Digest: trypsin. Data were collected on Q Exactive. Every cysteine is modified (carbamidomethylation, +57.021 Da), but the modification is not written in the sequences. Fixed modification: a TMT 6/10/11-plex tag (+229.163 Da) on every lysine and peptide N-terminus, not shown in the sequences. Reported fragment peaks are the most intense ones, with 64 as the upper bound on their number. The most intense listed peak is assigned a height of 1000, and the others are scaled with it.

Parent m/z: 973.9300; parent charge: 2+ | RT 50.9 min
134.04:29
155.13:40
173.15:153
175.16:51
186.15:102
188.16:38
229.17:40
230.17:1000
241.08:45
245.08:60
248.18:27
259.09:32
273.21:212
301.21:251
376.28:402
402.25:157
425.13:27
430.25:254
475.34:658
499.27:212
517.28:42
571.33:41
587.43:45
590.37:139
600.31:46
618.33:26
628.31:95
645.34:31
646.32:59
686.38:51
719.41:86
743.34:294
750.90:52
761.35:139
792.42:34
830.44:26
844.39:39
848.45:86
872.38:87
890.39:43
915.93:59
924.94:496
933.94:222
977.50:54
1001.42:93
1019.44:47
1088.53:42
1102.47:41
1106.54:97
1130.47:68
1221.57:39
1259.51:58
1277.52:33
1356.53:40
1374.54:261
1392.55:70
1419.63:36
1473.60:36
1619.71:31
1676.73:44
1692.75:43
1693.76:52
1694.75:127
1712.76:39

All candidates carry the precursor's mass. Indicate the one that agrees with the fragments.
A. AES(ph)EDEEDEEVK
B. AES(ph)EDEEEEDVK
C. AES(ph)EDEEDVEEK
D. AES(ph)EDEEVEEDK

AES(ph)EDEEEEDVK, labeled B. Matched b and y ion counts: 8 for A, 10 for B, 7 for C and 7 for D.

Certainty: 99%
Fragment matches: cleaved tag = 230.17, y2 = 475.34, prec-H3PO4++ = 924.94, y1 = 376.28, b5-H3PO4 = 743.34, b10-H3PO4 = 1374.54, b2 = 430.25, b1 = 301.21, b3-H3PO4 = 499.27, a1 = 273.21, a2 = 402.25, y3 = 590.37, y7 = 1106.54, b4-H3PO4 = 628.31, b7-H3PO4 = 1001.42, b6-H3PO4 = 872.38, y5 = 848.45, y4 = 719.41, b8-H3PO4 = 1130.47, internal ED = 245.08, b9-H3PO4 = 1259.51, y6 = 977.50, internal EE-H2O = 241.08, y7-H2O = 1088.53, y8 = 1221.57, y10-H3PO4 = 1419.63, b11-H3PO4 = 1473.60, internal EE = 259.09, y5-H2O = 830.44